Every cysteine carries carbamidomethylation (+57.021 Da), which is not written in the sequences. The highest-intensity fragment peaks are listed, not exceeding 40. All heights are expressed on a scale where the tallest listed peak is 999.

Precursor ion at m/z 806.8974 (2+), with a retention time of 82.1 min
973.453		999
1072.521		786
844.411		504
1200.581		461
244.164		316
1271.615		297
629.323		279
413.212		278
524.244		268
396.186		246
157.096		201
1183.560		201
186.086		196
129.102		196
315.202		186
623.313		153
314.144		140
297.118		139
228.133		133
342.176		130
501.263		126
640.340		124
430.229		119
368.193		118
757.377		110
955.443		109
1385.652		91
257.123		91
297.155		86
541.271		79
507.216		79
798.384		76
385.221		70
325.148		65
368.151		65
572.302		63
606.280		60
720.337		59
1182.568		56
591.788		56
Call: GVANAQVESQGAADAPK
Probability: 0.99
Not ruled out: none found
PTMs: none
Error: -3.1 ppm
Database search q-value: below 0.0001
Stretches of unproven order: G1-V2, P16-K17
What each peak is: 129.102 a2; 157.096 b2; 186.086 internal AN; 228.133 b3; 244.164 y2; 257.123 internal ANA; 314.144 internal NAQ; 315.202 y3; 325.148 b4-NH3; 342.176 b4; 396.186 b5-NH3; 413.212 b5; 430.229 y4; 501.263 y5; 524.244 b6-NH3; 541.271 b6; 572.302 y6; 591.788 y12-H2O 2+; 623.313 b7-NH3; 629.323 y7; 640.340 b7; 720.337 y15-NH3 2+; 757.377 y8; 798.384 precursor-NH3 2+; 844.411 y9; 955.443 y10-H2O; 973.453 y10; 1072.521 y11; 1182.568 y12-H2O; 1183.560 b13; 1200.581 y12; 1271.615 y13; 1385.652 y14

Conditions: Sample details: organism: Synechococcus; treatment: cyanophage infection. Digestion protease: trypsin. Spectra were recorded on Q Exactive using HCD fragmentation.